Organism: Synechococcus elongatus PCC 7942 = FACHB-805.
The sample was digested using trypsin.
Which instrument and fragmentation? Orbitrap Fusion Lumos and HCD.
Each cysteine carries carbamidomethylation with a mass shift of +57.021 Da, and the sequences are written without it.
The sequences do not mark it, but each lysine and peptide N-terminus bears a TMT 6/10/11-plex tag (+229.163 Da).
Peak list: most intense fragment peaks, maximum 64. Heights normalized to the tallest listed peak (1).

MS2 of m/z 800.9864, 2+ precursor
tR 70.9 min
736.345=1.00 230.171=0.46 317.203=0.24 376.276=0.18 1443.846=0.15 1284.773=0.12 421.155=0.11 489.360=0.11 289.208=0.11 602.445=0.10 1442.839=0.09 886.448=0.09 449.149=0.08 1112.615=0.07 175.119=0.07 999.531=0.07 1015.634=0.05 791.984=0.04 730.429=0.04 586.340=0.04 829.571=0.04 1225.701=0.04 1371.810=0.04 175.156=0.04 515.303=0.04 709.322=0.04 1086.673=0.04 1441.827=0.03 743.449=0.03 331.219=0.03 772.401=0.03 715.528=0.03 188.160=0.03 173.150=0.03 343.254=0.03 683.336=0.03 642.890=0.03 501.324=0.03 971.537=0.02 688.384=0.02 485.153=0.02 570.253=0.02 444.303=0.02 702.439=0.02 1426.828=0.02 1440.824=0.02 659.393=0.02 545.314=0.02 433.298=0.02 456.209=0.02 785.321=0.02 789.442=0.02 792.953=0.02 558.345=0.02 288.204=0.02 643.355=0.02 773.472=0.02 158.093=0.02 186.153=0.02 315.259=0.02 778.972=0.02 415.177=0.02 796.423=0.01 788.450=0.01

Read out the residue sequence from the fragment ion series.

The neutral mass calculated from the precursor m/z 800.9864 and charge 2+ is 1599.958 Da.

With water plus a proton (19.018) as the starting point, the y ladder from the C-terminus reads:
y1 376.276: +357.258 = K(+229.16)
y2 489.360: +113.084 = L/I
y3 602.445: +113.085 = L/I
y4 715.528: +113.083 = L/I
y5 829.571: +114.043 = N
y 1015.634: +186.063 = possibly W, or A + D, or E + G
y 1086.673: +71.039 = A
y 1284.773: +198.100 = possibly P + T
End of the y ladder to MH+: 316.19 = S with the terminal +229.16

From the N-terminus, the b series, with one proton (1.007) as its origin:
b1 317.203: +316.196 = S with the terminal +229.16
b3 515.303: +198.100 = possibly P + T
b4 586.340: +71.037 = A
b5 643.355: +57.015 = G
b6 772.401: +129.046 = E
b7 886.448: +114.047 = N
b8 999.531: +113.083 = L/I
b9 1112.615: +113.084 = L/I
b10 1225.701: +113.086 = L/I
Step from the last b ion to MH+ less water: 357.25 = K(+229.16)

Result: S[198.100 Da]AGENLLLK, incomplete where a mass is shown. L stands for leucine or isoleucine, which have the same mass.

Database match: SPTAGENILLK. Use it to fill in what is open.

The gap of 198.100 is PT, calculated 198.100.
Calculated mass 1599.960 Da; observed 1599.958 Da.

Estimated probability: 99%
Identified fragments:
  376.276 y1
  489.360 y2
  602.445 y3
  715.528 y4
  829.571 y5
  1015.634 y7
  1086.673 y8
  1284.773 y10
  642.890 y10^2
  317.203 b1
  515.303 b3
  586.340 b4
  643.355 b5
  772.401 b6
  886.448 b7
  999.531 b8
  1112.615 b9
  1225.701 b10
  289.208 a1
  558.345 a4
  971.537 a8
  791.984 precursor-H2O^2
  456.209 int. PTAGE
  570.253 int. PTAGEN
  230.171 whole tag